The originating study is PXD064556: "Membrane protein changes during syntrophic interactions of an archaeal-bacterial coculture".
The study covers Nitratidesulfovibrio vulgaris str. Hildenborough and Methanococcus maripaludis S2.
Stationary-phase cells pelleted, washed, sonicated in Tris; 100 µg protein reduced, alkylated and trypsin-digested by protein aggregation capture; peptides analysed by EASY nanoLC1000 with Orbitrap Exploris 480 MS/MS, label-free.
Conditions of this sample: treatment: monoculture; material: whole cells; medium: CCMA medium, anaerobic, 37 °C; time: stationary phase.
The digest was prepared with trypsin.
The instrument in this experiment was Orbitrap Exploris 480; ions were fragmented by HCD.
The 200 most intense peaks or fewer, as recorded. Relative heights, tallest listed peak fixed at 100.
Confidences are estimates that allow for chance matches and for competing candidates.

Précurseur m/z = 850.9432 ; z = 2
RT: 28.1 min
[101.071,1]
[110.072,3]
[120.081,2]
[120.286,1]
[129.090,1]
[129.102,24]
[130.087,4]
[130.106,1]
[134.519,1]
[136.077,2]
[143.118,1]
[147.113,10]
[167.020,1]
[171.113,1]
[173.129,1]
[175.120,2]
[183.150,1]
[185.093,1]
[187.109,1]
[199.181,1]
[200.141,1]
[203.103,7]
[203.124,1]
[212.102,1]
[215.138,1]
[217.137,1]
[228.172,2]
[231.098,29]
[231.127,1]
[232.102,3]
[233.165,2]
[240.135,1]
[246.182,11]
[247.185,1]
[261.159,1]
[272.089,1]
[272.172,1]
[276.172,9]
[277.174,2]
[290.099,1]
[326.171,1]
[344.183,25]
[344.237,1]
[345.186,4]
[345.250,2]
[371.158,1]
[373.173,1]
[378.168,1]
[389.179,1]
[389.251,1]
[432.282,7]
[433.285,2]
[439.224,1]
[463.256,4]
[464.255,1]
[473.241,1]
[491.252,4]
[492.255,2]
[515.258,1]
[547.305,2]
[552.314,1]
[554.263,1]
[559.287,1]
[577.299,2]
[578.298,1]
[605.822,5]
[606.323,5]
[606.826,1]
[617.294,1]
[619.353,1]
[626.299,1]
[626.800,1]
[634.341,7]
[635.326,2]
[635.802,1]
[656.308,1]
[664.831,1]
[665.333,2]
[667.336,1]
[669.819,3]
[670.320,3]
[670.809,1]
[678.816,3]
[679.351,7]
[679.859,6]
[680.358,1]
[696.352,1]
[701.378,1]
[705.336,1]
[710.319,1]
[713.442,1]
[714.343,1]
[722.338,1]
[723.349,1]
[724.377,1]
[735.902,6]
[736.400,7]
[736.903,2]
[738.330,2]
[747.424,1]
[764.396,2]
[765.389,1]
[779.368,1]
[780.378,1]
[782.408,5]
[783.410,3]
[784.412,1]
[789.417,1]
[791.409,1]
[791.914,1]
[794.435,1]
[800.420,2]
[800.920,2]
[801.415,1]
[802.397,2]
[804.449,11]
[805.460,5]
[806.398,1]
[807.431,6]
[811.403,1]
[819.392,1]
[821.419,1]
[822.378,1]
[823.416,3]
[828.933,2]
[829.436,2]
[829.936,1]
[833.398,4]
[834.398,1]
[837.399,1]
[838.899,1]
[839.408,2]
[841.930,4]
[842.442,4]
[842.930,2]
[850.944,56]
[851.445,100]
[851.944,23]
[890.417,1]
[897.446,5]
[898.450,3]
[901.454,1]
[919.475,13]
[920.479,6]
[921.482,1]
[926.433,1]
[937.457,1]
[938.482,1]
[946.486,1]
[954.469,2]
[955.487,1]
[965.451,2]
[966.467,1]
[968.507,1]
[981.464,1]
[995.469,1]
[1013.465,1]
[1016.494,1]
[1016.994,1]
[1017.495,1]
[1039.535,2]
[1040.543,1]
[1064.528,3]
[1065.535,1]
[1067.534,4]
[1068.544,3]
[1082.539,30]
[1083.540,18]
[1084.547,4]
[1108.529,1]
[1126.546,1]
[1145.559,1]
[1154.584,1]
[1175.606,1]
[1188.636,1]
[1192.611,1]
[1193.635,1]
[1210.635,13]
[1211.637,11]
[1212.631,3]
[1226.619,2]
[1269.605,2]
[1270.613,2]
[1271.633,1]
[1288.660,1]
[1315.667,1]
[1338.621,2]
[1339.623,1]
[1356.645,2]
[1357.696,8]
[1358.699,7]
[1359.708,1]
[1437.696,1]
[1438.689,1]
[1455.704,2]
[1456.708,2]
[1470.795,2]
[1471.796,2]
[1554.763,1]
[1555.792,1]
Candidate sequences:
#1 TELFKYDGISDSVVK (confidence 99%)
Mods: none; Share of listed intensity explained: 84%; Bond coverage: 14 of 14; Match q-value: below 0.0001; From protein: Type II secretion system protein putative subunit 1 (MMP0040, Q6M177); Protein positions: 469-483; Species: Methanococcus maripaludis; Measured neutral mass: 1699.872 Da; Stretches of unproven order: none
Ion assignments:
m/z 120.081: Imm-F
m/z 129.102: y1-H2O
m/z 130.087: y1-NH3
m/z 130.106: y1-H2O+i
m/z 136.077: Imm-Y
m/z 143.118: internal GI-CO
m/z 147.113: y1
m/z 171.113: internal GI
m/z 187.109: internal SV
m/z 203.103: a2
m/z 228.172: y2-H2O
m/z 231.098: b2
m/z 232.102: b2+i
m/z 233.165: internal LF-CO
m/z 246.182: y2
m/z 247.185: y2+i
m/z 261.159: internal LF
m/z 272.089: internal SDS-H2O
m/z 276.172: internal FK
m/z 277.174: internal FK+i
m/z 290.099: internal SDS
m/z 326.171: b3-H2O
m/z 344.183: b3
m/z 345.186: b3+i
m/z 345.250: y3
m/z 373.173: internal DGIS
m/z 432.282: y4
m/z 433.285: y4+i
m/z 463.256: a4
m/z 464.255: a4+i
m/z 473.241: b4-H2O
m/z 491.252: b4
m/z 492.255: b4+i
m/z 547.305: y5
m/z 554.263: internal FKYD
m/z 605.822: y11²⁺
m/z 606.323: y11²⁺+i
m/z 606.826: y11²⁺+2i
m/z 619.353: b5
m/z 626.299: b11-H2O²⁺
m/z 626.800: b11-H2O²⁺+i
m/z 634.341: y6
m/z 669.819: b12-H2O²⁺
m/z 670.320: b12-H2O²⁺+i
m/z 678.816: b12²⁺
m/z 679.351: y12²⁺
m/z 679.859: y12²⁺+i
m/z 680.358: y12²⁺+2i
m/z 735.902: y13²⁺
m/z 736.400: y13²⁺+i
m/z 736.903: y13²⁺+2i
m/z 747.424: y7
m/z 764.396: b6-H2O
m/z 765.389: b6-NH3
m/z 782.408: b6
m/z 783.410: b6+i
m/z 784.412: b6+2i
m/z 791.409: y14-H2O²⁺
m/z 791.914: y14-NH3²⁺
m/z 800.420: y14²⁺
m/z 800.920: y14²⁺+i
m/z 801.415: y14²⁺+2i
m/z 804.449: y8
m/z 805.460: y8+i
m/z 841.930: p-H2O²⁺
m/z 842.442: p-NH3²⁺
m/z 850.944: p²⁺
m/z 851.445: p²⁺+i
m/z 851.944: p²⁺+2i
m/z 897.446: b7
m/z 898.450: b7+i
m/z 901.454: y9-H2O
m/z 919.475: y9
m/z 920.479: y9+i
m/z 921.482: y9+2i
m/z 954.469: b8
m/z 1064.528: y10-H2O
m/z 1065.535: y10-H2O+i
m/z 1067.534: b9
m/z 1068.544: b9+i
m/z 1082.539: y10
m/z 1083.540: y10+i
m/z 1084.547: y10+2i
m/z 1154.584: b10
m/z 1192.611: y11-H2O
m/z 1210.635: y11
m/z 1211.637: y11+i
m/z 1212.631: y11+2i
m/z 1269.605: b11
m/z 1270.613: b11+i
m/z 1338.621: b12-H2O
m/z 1339.623: b12-H2O+i
m/z 1356.645: b12
m/z 1357.696: y12
m/z 1358.699: y12+i
m/z 1359.708: y12+2i
m/z 1437.696: b13-H2O
m/z 1438.689: b13-H2O+i
m/z 1455.704: b13
m/z 1456.708: b13+i
m/z 1470.795: y13
m/z 1471.796: y13+i
m/z 1554.763: b14